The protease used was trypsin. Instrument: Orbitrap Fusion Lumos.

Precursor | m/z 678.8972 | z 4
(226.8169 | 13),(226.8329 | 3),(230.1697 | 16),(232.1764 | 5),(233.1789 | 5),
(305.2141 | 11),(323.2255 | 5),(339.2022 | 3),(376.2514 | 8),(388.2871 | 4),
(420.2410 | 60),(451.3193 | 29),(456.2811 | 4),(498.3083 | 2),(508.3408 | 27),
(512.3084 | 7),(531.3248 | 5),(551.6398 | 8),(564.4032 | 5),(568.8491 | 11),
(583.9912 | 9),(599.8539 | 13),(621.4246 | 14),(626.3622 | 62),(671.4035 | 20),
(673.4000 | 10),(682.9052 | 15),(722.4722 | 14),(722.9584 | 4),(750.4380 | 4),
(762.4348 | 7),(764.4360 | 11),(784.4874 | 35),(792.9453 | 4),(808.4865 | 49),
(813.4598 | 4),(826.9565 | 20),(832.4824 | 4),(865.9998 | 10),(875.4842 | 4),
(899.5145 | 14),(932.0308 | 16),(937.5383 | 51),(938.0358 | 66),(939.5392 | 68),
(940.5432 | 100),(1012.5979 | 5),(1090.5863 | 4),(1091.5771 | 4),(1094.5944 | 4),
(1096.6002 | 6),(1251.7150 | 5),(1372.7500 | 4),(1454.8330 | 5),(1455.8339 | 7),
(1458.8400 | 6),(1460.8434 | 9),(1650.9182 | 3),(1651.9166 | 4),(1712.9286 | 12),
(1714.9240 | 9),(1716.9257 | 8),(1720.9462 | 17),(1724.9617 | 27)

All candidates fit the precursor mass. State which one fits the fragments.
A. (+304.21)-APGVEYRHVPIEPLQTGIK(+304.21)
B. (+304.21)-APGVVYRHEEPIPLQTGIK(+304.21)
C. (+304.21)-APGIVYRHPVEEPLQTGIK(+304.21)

Answer: C

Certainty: 99%
Peak identities:
intact tag	305.2141
b1	376.2514
y1	451.3193
b7++	531.3248
b12+++	551.6398
y2	564.4032
b13+++	583.9912
b8++	599.8539
y3	621.4246
y4	722.4722
b11++	762.4348
b12++	826.9565
b13++	875.4842
b14++	932.0308
Further peaks fit a co-eluting peptide: (+304.21)-DGNK(+304.21)LDLYGK(+304.21), 3+, precursor 679.07. Ions: y2 508.3408, y3 671.4035, y4 784.4874, y5 899.5145, y6 1012.5979, b6 1251.7150